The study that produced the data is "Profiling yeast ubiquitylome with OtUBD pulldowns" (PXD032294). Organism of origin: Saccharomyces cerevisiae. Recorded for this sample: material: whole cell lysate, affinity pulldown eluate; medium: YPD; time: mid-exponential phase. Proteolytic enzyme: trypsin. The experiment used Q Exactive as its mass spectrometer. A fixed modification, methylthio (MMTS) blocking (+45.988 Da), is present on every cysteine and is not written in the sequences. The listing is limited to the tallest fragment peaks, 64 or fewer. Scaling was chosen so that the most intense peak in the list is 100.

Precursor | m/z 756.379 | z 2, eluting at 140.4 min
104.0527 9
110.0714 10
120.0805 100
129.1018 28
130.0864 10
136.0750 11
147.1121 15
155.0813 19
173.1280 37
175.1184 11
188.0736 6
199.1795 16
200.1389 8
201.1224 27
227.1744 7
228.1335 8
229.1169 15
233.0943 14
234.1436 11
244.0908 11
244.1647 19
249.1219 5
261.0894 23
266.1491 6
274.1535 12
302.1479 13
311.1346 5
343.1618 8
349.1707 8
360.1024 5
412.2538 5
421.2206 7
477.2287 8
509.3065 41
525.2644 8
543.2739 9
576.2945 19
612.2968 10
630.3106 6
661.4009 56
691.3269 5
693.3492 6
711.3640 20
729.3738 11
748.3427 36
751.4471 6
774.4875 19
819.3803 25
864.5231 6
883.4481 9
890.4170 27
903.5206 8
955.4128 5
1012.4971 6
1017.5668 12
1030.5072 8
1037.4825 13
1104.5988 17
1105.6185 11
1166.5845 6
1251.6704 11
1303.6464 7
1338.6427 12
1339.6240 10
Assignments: y1 at 175.1184, y5 at 661.4009, y6 at 774.4875, y7 at 903.5206, y8 at 1017.5668, y9 at 1104.5988, y10 at 1251.6704, b2 at 261.0894, a2 at 233.0943, imm(M) at 104.0527, imm(F) at 120.0805, imm(Y) at 136.0750
Suggested sequence: MEFSNEIPIYIR
Match probability: 99%
Modifications: none
Bonds covered: 7 of 11
Protein's organism: Saccharomyces cerevisiae
Residues whose order the peaks leave open: M1-E2, P8-I11